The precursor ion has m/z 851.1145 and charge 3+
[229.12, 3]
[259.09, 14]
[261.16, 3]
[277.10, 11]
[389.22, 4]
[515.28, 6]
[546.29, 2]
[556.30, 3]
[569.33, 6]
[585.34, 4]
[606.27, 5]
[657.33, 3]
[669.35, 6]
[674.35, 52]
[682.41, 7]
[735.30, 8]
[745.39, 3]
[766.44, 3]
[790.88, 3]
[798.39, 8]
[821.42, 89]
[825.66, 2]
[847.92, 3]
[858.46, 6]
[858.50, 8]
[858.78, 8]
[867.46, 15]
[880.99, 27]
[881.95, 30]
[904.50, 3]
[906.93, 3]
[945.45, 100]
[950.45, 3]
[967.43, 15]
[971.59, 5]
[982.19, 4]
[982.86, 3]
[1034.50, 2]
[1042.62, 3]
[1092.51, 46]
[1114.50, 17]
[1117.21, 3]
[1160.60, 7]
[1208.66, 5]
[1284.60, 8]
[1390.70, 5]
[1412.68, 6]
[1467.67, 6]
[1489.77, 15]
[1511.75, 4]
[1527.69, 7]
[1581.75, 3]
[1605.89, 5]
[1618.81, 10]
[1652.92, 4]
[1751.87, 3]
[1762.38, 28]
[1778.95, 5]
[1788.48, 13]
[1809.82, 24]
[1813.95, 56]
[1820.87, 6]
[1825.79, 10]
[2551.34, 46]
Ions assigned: 858.50 -> y(9) | 971.59 -> y(10) | 1467.67 -> b(13) | 790.88 -> b(14)^2 | 821.42 -> y(16)-17^2 | 2551.34 -> prec
Rank 1: ANIWALHSIGC[Carbamidomethyl]DEILGINAVGSLK
Estimated confidence: toss-up
Neutral mass: 2550.322 Da

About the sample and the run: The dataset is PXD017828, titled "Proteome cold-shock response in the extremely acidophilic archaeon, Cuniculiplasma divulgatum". The sample originates from Cuniculiplasma divulgatum. Experimental condition: strain: S5 (JCM 30642T); material: cells; medium: modified DSMZ medium 88. Digestion enzyme: trypsin.